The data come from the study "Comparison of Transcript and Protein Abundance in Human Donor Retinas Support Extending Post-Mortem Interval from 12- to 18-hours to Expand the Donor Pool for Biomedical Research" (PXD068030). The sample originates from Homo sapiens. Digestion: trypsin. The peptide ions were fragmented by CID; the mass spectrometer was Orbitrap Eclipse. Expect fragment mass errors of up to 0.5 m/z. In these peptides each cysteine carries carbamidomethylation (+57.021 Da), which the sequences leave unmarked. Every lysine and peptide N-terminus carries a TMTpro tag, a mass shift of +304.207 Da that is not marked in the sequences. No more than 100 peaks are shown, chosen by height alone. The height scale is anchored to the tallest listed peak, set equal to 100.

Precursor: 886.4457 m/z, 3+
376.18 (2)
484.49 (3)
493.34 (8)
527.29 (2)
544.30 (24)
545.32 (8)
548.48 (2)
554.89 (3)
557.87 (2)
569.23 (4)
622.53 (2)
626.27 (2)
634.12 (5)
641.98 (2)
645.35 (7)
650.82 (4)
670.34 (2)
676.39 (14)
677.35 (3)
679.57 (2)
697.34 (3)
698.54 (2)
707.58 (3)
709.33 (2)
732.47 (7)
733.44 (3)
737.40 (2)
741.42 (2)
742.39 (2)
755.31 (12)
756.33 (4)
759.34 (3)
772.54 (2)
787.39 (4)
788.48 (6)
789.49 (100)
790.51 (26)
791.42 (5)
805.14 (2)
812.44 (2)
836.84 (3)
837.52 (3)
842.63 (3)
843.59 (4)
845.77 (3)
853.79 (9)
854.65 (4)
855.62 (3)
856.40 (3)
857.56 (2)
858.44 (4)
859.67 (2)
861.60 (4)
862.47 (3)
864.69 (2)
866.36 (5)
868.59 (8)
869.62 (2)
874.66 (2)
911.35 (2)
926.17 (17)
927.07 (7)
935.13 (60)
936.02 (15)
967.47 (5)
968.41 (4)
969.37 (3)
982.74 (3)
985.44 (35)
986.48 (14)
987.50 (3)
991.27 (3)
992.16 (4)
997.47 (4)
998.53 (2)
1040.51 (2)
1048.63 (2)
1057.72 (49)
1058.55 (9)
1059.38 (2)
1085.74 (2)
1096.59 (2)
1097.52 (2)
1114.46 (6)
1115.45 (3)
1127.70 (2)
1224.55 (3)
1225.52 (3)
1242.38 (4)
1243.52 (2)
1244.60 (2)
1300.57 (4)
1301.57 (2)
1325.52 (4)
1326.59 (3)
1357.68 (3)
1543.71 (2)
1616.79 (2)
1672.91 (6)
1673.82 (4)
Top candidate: NSAVLPPTCLGEEPENTPANSR (firm, 99%)
PTMs: only the fixed ones
Formula: C105[13C]7H182N30[15N]2O40S
Calculated monoisotopic mass: 2656.3087 Da
Mass error: +2.5 ppm
Backbone bonds with an ion: 11 of 21
Organism: Homo sapiens
Measured neutral mass: 2656.315 Da
Order not shown by the fragments: N1-V4, P6-T8, G11-E12, P14-E15, P18-A19, N20-R22
Fragment matches:
376.18: y3
493.34: y9^2
527.29: y5-NH3
544.30: y5
545.32: y5 M+1
645.35: y6
650.82: y12^2
676.39: b4
677.35: b4 M+1
742.39: y7-NH3
759.34: y7
787.39: y14^2
789.49: b5
790.51: b5 M+1
868.59: b6-H2O
869.62: b6-H2O M+1
926.17: y17-H2O^2
935.13: y17^2
967.47: y9-H2O
985.44: y9
986.48: y9 M+1
1057.72: b17^2
1114.46: y10
1115.45: y10 M+1
1244.60: b9
1300.57: y12
1301.57: y12 M+1
1357.68: b10
1672.91: b13
1673.82: b13 M+1